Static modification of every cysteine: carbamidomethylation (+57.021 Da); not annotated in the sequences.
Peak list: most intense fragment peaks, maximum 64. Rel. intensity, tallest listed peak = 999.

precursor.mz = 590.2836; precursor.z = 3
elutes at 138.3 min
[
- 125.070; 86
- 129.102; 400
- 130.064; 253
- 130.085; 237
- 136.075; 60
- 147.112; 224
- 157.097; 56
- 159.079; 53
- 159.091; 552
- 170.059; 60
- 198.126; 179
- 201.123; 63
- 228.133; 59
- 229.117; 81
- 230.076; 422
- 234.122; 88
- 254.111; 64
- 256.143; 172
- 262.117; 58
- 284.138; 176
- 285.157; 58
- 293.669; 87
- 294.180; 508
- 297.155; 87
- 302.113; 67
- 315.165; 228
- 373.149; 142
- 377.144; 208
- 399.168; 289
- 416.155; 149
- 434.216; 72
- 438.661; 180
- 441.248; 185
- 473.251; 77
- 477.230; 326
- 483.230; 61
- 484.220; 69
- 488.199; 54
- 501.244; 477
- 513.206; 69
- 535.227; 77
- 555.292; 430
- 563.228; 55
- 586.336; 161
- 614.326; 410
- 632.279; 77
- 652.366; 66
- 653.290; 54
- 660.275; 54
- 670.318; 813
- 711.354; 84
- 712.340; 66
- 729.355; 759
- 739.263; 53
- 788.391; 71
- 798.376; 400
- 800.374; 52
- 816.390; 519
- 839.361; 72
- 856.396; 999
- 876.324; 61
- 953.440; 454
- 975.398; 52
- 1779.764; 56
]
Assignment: KGEWLDSPWDNFFK (very strong)
Theoretical neutral mass: 1767.8257 Da | Precursor mass error: +1.9 ppm | Share of listed intensity explained: 82% | Bond coverage: 11 of 13 | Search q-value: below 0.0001 | From protein: oxoglutarate dehydrogenase (succinyl-transferring) (MEDL_47223, A0A8S3TLU8) | Residues: 332-345 | Order not fixed by the main ion series: K1-E3
Assigned peaks: y6 = 856.396; y5 = 670.318; b6 = 729.355; imm. W = 159.091; b7 = 816.390; y2 = 294.180; b4 = 501.244; y7 = 953.440; y4 = 555.292; internal DN = 230.076; b5 = 614.326; b7-H2O = 798.376; y1-H2O = 129.102; y7^2+ = 477.230; y1-NH3 = 130.085; b3 = 315.165; y1 = 147.112; internal DNF = 377.144; y3 = 441.248; internal PW = 284.138; internal PW-CO = 256.143; a5 = 586.336; internal WDN = 416.155; internal GEW = 373.149; internal NF-CO = 234.122; b3-H2O = 297.155; internal LD = 229.117; a4 = 473.251; y6-NH3 = 839.361; a7 = 788.391; b4-NH3 = 484.220; internal PWDN = 513.206; internal WD = 302.113; internal LD-CO = 201.123; b4-H2O = 483.230; internal NF = 262.117; internal PWDNF = 660.275; y5-NH3 = 653.290

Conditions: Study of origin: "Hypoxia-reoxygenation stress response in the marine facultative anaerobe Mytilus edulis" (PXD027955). Sample organism: Mytilus edulis. Sample details: material: digestive gland mitochondria; extract: phosphoprotein enrichment; treatment: normoxic control. Proteins were proteolysed with trypsin. Acquisition was done on Q Exactive.